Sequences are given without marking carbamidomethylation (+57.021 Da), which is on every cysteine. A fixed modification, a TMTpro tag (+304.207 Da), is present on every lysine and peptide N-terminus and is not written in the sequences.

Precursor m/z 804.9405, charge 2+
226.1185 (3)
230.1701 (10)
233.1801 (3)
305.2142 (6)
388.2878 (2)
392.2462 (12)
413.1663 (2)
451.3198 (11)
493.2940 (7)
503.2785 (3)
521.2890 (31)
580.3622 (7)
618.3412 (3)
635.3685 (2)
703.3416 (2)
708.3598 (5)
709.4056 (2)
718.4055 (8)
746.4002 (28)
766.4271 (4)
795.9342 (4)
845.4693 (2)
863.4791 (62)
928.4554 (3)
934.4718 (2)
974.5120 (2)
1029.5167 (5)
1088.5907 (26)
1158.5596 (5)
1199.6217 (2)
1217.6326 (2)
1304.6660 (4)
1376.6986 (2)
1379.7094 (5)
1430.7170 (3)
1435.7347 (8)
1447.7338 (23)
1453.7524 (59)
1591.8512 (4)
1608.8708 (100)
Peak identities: 451.3198 -> y1; 580.3622 -> y2; 709.4056 -> y3; 766.4271 -> y4; 863.4791 -> y5; 1088.5907 -> y7; 1217.6326 -> y8; 392.2462 -> b1; 521.2890 -> b2; 618.3412 -> b3; 746.4002 -> b4; 1029.5167 -> b7; 1158.5596 -> b8; 845.4693 -> y5-H2O; 974.5120 -> y6-NH3; 1199.6217 -> y8-H2O; 503.2785 -> b2-H2O; 493.2940 -> a2; 718.4055 -> a4; 795.9342 -> p-H2O^2; 1608.8708 -> p; 226.1185 -> int PQ; 413.1663 -> int PGEE; 305.2142 -> intact tag
Proposed peptide: SEPQPGEEK
Confidence in the match: 99%
Modifications: only the fixed ones | Explained intensity: 71% | Backbone bonds with an ion: 8 of 8 | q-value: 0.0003 | Source protein: carnitine O-palmitoyltransferase (CPT1A, A0A9F2NW65) | Residues: 371-379 | Taxon: Python bivittatus | Observed mass: 1607.866 Da

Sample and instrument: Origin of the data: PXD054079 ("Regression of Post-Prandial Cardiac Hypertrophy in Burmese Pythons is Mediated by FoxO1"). This sample is of Python bivittatus origin. Sample conditions: material: heart ventricle tissue; mixed: pooled feeding timepoints (TMT multiplex). Cleaved with trypsin. Mass spectrometer used: Q Exactive HF-X. Where isotope peaks gave a fragment's charge, it was converted to its singly charged m/z.